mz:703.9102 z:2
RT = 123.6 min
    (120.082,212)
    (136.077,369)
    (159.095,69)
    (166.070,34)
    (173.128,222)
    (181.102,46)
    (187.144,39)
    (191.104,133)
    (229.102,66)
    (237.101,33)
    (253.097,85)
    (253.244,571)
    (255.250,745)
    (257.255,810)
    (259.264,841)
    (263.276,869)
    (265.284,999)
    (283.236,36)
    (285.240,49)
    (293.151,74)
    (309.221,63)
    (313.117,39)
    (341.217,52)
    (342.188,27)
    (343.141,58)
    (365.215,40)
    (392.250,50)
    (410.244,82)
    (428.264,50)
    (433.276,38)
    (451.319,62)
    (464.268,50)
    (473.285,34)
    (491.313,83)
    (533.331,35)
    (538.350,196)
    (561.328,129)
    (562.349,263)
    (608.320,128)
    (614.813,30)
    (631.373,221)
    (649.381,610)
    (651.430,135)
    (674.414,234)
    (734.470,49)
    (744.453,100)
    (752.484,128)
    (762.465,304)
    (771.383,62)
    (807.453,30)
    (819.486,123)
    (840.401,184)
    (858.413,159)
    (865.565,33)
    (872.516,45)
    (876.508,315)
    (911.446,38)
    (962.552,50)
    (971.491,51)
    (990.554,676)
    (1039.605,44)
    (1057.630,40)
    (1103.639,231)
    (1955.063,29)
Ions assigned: [(191.104, "y2 +TA"), (491.313, "b2 +[TMTpro]-SV"), (562.349, "b3 +A"), (649.381, "b4 +S"), (762.465, "b5 +I"), (819.486, "b6 +G"), (876.508, "b7 +G"), (990.554, "b8 +N"), (1103.639, "b9 +I"), (631.373, "b4-H2O"), (744.453, "b5-H2O"), (734.470, "a5"), (962.552, "a8"), (341.217, "NII internal")]
Possible sequences:
- [TMTpro]-SVASIGGNIITA 0.99
Mods: a TMTpro tag on the N-terminus | Calculated monoisotopic mass: 1405.8101 Da | Explained intensity: 27% | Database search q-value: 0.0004 | Peptide ends: one end was not made by the enzyme | Order taken from the database: S1-V2, T11-A12

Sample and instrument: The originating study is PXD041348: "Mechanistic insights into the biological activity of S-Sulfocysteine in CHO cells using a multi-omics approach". The sample was prepared from Cricetulus griseus. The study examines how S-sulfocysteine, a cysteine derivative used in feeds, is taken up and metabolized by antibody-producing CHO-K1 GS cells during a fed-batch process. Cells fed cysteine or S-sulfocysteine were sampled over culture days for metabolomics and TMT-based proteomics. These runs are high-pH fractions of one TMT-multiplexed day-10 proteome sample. The sample: run type: fraction series; strain: CHO-K1 GS; material: cells; extract: tryptic peptides, high pH reversed-phase fraction; fraction: fraction 3. Protease: trypsin. These spectra were measured on timsTOF Pro.